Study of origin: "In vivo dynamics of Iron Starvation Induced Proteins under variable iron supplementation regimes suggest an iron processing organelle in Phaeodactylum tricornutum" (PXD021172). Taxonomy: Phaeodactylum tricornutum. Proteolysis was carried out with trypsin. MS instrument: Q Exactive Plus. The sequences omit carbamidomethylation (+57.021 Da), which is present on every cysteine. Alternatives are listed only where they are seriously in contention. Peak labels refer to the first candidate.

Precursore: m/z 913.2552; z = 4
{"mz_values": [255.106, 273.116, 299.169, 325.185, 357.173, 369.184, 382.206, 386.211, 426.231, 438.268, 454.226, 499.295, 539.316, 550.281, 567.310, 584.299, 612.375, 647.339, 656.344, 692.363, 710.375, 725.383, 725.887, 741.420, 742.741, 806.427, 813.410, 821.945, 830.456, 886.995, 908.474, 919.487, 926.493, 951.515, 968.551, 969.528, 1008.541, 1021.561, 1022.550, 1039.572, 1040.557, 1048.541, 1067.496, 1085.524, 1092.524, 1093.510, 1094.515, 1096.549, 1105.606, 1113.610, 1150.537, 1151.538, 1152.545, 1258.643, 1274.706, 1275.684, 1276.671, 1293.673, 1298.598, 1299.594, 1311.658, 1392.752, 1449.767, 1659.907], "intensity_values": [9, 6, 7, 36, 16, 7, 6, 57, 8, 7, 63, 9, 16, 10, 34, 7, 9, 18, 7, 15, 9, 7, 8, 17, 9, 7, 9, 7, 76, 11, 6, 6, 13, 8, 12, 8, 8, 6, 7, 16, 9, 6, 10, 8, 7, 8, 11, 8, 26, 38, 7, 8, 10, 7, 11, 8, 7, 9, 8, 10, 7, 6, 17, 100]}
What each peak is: 386.21 is y3 +PNR, 499.30 is y4 +I, 612.38 is y5 +L, 741.42 is y6 +E, 968.55 is y8 +NI, 1105.61 is y9 +H, 1392.75 is y12 +SSI, 1449.77 is y13 +G, 725.38 is y13^2, 1659.91 is y15 +PL, 830.46 is y15^2, 887.00 is y16^2 +I, 951.52 is y17^2 +E, 1008.54 is y18^2 +N, 1113.61 is y20^2 +PL, 742.74 is y20^3, 926.49 is b10, 1039.57 is b11 +I, 369.18 is y3-NH3, 821.95 is y15-NH3^2, 584.30 is b7-H2O, 908.47 is b10-H2O, 1021.56 is b11-H2O, 1022.55 is b11-NH3, 1293.67 is b14-H2O, 255.11 is int. GNT-H2O, 273.12 is int. GNT, 325.19 is int. PLN, 357.17 is int. LNE, 426.23 is int. NTLP, 438.27 is int. PLNI, 454.23 is int. PLNE, 567.31 is int. PLNEI, 725.89 is y13^2 13C
Suggested sequence: ILSGSGSPLNIGNTLPLNEIPLGSSIHNIELIPNR - fairly high
Explained intensity: 72%
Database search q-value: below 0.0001
Protein match: Large ribosomal subunit protein uL2c (rpl2, A0T0I1)
Location: 116-150
Residues the ladder does not order: I1-N10, G12-L15, P16-L17, P21-L22, S24-I26, N28-I29, P33-R35